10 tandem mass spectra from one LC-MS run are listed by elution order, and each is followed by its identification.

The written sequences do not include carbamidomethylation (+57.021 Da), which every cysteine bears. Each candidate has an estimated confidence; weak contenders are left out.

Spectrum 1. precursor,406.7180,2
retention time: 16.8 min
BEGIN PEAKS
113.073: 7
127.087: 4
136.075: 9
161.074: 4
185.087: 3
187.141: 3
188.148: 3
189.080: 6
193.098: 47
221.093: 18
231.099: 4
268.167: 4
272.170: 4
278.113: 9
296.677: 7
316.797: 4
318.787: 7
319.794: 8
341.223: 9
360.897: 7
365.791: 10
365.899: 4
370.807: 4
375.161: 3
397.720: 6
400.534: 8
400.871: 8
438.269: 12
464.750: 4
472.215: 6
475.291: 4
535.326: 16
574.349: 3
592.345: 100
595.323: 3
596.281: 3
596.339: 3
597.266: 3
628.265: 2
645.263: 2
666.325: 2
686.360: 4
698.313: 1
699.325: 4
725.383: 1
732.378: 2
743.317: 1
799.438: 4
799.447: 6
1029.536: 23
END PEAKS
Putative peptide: GYGPPPPK (confidence 0.99)
Calculated mass: 811.4228 Da; Bonds covered: 5 of 7; Observed mass: 811.421 Da
Peaks accounted for:
592.345 → y6
193.098 → a2
221.093 → b2
535.326 → y5
438.269 → y4
136.075 → Y immonium
341.223 → y3
278.113 → b3
296.677 → y6(2+)
397.720 → prec-H2O(2+)
472.215 → b5
268.167 → y5(2+)
375.161 → b4
666.325 → b7

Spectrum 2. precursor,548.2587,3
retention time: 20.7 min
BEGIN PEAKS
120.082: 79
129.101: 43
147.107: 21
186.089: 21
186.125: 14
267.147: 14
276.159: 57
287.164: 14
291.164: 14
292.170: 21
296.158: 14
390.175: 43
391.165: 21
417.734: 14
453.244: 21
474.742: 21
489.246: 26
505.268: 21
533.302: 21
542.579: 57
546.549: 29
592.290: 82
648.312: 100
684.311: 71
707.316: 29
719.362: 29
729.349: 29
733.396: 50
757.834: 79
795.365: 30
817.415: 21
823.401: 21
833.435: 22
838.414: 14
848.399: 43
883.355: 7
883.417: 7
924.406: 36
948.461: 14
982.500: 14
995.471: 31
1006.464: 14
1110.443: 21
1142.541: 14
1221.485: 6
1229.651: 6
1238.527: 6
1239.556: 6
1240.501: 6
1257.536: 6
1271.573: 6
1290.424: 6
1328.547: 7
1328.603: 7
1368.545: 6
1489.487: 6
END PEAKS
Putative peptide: KGEGEFFEADKEEK (confidence 0.99)
Calculated mass: 1641.7522 Da; Bonds covered: 10 of 13; Observed mass: 1641.754 Da
Peaks accounted for:
648.312 → b6
120.082 → F immonium
757.834 → y13(2+)
684.311 → b12(2+)
276.159 → y2
542.579 → prec-NH3(3+)
129.101 → y1-H2O
848.399 → y7
924.406 → b8
995.471 → y8
795.365 → b7
719.362 → y6
533.302 → y4
186.125 → b2
267.147 → y4(2+)
1142.541 → y9
1328.603 → y11
1271.573 → y10

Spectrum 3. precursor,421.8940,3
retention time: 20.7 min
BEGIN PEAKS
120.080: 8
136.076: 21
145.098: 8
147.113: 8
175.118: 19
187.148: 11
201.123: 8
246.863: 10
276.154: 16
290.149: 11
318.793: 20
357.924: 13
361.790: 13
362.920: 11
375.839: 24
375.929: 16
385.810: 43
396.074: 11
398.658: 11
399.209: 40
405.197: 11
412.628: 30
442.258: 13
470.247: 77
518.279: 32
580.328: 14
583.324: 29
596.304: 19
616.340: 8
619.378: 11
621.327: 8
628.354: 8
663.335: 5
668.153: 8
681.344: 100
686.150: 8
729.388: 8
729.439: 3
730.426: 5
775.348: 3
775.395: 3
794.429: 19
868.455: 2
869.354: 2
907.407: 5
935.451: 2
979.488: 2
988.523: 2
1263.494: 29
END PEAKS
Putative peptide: RQNAIYLEEK (confidence 0.99)
Calculated mass: 1262.6619 Da; Bonds covered: 7 of 9; Observed mass: 1262.660 Da
Peaks accounted for:
681.344 → y5
470.247 → b4
399.209 → b3
518.279 → y4
583.324 → b5
136.076 → Y immonium
794.429 → y6
276.154 → y2
405.197 → y3
147.113 → y1
663.335 → y5-H2O
988.523 → b8

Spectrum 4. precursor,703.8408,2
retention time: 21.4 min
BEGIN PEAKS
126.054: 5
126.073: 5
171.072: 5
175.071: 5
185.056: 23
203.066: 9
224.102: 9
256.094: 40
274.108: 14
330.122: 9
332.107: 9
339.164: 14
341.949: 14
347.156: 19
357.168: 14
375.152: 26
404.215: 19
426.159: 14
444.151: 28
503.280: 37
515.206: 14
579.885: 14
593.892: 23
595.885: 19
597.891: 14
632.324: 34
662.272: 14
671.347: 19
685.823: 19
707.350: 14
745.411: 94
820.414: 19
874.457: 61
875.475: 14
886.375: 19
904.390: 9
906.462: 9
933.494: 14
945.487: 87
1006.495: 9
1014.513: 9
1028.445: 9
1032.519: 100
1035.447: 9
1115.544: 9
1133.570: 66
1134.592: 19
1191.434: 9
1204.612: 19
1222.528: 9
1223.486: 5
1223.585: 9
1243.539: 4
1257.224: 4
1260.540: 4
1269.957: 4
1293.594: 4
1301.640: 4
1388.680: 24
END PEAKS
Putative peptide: DSATSAELEVQEK (confidence 0.90)
Calculated mass: 1405.6573 Da; Bonds covered: 10 of 12; Observed mass: 1405.667 Da
Peaks accounted for:
1032.519 → y9
745.411 → y6
945.487 → y8
1133.570 → y10
874.457 → y7
256.094 → b3-H2O
503.280 → y4
632.324 → y5
375.152 → b4
185.056 → b2-H2O
347.156 → a4
404.215 → y3
886.375 → b9-H2O
1204.612 → y11
662.272 → b7
274.108 → b3
515.206 → b6-H2O
203.066 → b2
904.390 → b9
1014.513 → y9-H2O
1115.544 → y10-H2O
175.071 → a2
1243.539 → b12-NH3
1260.540 → b12

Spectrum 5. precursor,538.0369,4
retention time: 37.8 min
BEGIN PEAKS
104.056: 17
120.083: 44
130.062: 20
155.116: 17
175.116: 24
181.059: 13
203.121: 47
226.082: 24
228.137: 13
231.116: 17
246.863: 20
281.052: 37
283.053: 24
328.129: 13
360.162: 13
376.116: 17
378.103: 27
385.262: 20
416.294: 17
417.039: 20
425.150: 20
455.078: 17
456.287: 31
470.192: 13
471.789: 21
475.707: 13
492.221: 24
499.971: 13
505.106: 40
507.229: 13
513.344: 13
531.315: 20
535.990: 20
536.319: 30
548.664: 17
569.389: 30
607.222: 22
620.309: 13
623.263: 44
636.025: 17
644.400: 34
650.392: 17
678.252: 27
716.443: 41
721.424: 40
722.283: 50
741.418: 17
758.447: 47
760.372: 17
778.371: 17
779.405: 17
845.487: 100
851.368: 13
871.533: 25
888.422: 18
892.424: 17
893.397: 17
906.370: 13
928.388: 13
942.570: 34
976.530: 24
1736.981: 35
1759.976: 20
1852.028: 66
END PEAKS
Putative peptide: ENFDFRPGMIAINLDLKR (confidence 0.90)
Calculated mass: 2148.1150 Da; Bonds covered: 8 of 17; Observed mass: 2148.118 Da
Peaks accounted for:
758.447 → y6
120.083 → F immonium
644.400 → y5
942.570 → y8
871.533 → y7
175.116 → y1
226.082 → b2-H2O
471.789 → y8(2+)
531.315 → y4
636.025 → y16(3+)
416.294 → y3
741.418 → y6-NH3

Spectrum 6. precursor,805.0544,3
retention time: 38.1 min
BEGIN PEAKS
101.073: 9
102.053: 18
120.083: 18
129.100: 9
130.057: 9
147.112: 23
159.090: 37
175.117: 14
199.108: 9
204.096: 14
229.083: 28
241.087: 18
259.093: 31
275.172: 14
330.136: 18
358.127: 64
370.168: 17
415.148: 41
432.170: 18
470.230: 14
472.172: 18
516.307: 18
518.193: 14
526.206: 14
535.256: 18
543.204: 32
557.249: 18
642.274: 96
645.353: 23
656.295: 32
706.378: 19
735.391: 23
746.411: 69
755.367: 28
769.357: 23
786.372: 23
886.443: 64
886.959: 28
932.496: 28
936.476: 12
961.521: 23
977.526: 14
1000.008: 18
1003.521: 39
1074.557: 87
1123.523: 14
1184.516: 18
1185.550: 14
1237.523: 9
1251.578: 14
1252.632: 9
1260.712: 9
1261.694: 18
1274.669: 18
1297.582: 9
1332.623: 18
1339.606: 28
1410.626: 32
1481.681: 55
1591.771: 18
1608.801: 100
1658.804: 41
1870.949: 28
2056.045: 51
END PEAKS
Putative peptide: (+42.01)-GEEGQVISCHSLAAWTEQLQK (confidence 0.99)
Calculated mass: 2412.1380 Da; Bonds covered: 17 of 20; Observed mass: 2412.141 Da
Peaks accounted for:
642.274 → b6
1074.557 → y9
746.411 → y6
358.127 → b3
886.443 → y15(2+)
1481.681 → b14
2056.045 → y18
415.148 → b4
1658.804 → y14
1003.521 → y8
159.090 → W immonium
1410.626 → b13
543.204 → b5
259.093 → internal EE
755.367 → b7
229.083 → b2
932.496 → y7
1339.606 → b12
1870.949 → y16
147.112 → y1
645.353 → y5
786.372 → y13(2+)
706.378 → y12(2+)
516.307 → y4
1000.008 → y17(2+)
1274.669 → y11
275.172 → y2

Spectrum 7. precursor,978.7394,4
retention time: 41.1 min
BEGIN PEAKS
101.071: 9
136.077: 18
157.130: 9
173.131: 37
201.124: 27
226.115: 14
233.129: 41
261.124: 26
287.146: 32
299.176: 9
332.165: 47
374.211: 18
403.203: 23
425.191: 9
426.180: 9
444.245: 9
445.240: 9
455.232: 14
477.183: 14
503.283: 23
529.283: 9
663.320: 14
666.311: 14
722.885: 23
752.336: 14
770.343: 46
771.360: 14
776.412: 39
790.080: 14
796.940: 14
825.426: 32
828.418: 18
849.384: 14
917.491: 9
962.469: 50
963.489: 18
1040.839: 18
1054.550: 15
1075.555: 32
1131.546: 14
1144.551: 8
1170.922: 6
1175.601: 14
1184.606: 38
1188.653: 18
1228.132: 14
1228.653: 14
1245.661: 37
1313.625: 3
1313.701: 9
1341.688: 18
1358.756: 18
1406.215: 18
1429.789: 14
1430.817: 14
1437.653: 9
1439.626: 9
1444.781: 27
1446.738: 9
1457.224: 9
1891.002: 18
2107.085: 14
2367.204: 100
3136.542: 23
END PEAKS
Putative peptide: SLMAPYLPQTGAGGGGSPYSEGGALYALGLIHANHGEGIK (confidence 0.90)
Calculated mass: 3910.9312 Da; Bonds covered: 19 of 39; Observed mass: 3910.928 Da
Peaks accounted for:
2367.204 → y23
962.469 → y9
332.165 → b3
233.129 → internal PY-CO
776.412 → b7
1245.661 → y12
173.131 → a2
825.426 → y8
1075.555 → y10
201.124 → b2
261.124 → internal PY
403.203 → b4
503.283 → y5
3136.542 → y33
136.077 → Y immonium
374.211 → internal PYL
1188.653 → y11
1341.688 → y28(2+)
1358.756 → y13
1891.002 → y19
663.320 → b6
796.940 → y15(2+)
1175.601 → y23-NH3(2+)
1228.653 → y12-NH3
1429.789 → y14
2107.085 → y21
917.491 → y18(2+)
101.071 → Q immonium
529.283 → y10-H2O(2+)

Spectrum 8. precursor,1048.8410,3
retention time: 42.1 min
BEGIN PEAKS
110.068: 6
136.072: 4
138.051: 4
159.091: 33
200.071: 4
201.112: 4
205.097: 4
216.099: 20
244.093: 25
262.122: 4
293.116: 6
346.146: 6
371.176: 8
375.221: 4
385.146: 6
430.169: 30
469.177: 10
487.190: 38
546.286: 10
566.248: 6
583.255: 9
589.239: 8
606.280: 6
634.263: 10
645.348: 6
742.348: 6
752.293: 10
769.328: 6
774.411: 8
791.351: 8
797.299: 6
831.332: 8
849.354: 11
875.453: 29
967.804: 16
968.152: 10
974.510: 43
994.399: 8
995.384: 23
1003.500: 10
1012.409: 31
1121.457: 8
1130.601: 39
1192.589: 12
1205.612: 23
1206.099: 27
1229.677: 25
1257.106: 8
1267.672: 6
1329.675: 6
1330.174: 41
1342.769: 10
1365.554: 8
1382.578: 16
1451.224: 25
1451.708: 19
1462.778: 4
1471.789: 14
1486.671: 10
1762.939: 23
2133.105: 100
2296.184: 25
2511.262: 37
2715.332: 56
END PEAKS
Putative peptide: NEWGFTNYPCLPGHEIVGVVTEVGNEVK (confidence 0.99)
Calculated mass: 3143.5022 Da; Bonds covered: 18 of 27; Observed mass: 3143.501 Da
Peaks accounted for:
2133.105 → y20
2715.332 → y25
974.510 → y9
1130.601 → y11
487.190 → b4
2511.262 → y23
159.091 → W immonium
1012.409 → b8
430.169 → b3
875.453 → y8
2296.184 → y21
1229.677 → y12
244.093 → b2
1451.224 → y26(2+)
995.384 → b8-NH3
1762.939 → y17
1205.612 → y22(2+)
216.099 → a2
1382.578 → b11
1471.789 → y14
849.354 → b7
469.177 → b4-H2O
546.286 → y5
1342.769 → y13
634.263 → b5
371.176 → internal PCL
774.411 → y7
994.399 → b8-H2O
1365.554 → b11-NH3
831.332 → b7-H2O
645.348 → y6
1329.675 → y24(2+)
375.221 → y3
205.097 → internal GF

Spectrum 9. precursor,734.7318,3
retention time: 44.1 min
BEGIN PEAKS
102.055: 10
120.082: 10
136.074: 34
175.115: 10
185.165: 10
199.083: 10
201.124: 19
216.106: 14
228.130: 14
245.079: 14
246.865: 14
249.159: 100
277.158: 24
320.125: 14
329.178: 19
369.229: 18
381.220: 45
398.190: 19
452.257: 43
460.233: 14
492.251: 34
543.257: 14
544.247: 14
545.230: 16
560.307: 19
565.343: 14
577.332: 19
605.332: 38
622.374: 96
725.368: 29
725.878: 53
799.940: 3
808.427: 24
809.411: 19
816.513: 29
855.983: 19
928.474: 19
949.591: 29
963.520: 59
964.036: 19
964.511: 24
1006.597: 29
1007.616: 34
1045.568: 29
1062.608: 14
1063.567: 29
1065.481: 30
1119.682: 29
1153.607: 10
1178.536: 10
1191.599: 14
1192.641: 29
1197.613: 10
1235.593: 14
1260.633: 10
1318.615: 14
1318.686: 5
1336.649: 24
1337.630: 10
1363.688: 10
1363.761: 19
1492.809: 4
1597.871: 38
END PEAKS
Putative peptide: LYTNISFDELGTLLGIAPHK (confidence 0.99)
Calculated mass: 2201.1732 Da; Bonds covered: 11 of 19; Observed mass: 2201.174 Da
Peaks accounted for:
249.159 → a2
622.374 → y6
963.520 → y18(2+)
381.220 → y3
452.257 → y4
605.332 → b5
1597.871 → y15
136.074 → Y immonium
492.251 → b4
1065.481 → b9-H2O
949.591 → y9
1006.597 → y10
1119.682 → y11
277.158 → b2
1336.649 → b12-H2O
1363.761 → y13
201.124 → internal IS
855.983 → y16(2+)
565.343 → y5
245.079 → internal DE
1235.593 → b11-H2O
1337.630 → b12-NH3
102.055 → E immonium
120.082 → F immonium
1492.809 → y14-H2O

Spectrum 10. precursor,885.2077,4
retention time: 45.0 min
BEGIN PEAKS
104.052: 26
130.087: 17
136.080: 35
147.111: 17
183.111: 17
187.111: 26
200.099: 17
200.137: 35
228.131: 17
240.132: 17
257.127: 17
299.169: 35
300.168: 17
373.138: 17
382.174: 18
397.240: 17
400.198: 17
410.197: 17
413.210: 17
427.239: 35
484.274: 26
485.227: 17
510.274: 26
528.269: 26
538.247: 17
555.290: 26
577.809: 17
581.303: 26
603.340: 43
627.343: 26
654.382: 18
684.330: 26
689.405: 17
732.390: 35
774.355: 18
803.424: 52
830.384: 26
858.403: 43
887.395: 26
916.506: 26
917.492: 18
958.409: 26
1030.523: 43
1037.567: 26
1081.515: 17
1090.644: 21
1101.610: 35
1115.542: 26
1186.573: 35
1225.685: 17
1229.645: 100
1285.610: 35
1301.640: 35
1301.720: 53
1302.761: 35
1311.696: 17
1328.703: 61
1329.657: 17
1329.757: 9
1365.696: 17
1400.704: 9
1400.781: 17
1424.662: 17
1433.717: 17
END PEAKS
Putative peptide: NIAQGAATMAQGAVQGAASIAQGAAVGAANLAEGAASAVK (confidence 0.90)
Calculated mass: 3536.8005 Da; Bonds covered: 12 of 39; Observed mass: 3536.802 Da
Peaks accounted for:
1229.645 → y14
1328.703 → y15
803.424 → y9
603.340 → y7
858.403 → b9
200.137 → a2
299.169 → b3
732.390 → y8
1101.610 → y12
104.052 → M immonium
555.290 → b6
916.506 → y10
130.087 → y1-NH3
147.111 → y1
228.131 → b2
410.197 → b4-NH3
577.809 → y13-H2O(2+)
1311.696 → y15-NH3

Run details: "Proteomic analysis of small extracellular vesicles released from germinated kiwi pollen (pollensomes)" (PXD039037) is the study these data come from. This sample is of Actinidia chinensis origin. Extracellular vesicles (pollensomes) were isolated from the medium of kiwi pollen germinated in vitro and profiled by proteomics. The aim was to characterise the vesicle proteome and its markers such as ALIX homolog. Sample details: material: extracellular vesicles from pollen; treatment: germinated pollen; medium: germination medium (10% sucrose, boric acid, calcium nitrate). Proteolytic enzyme: trypsin. The spectra were recorded on TripleTOF 6600.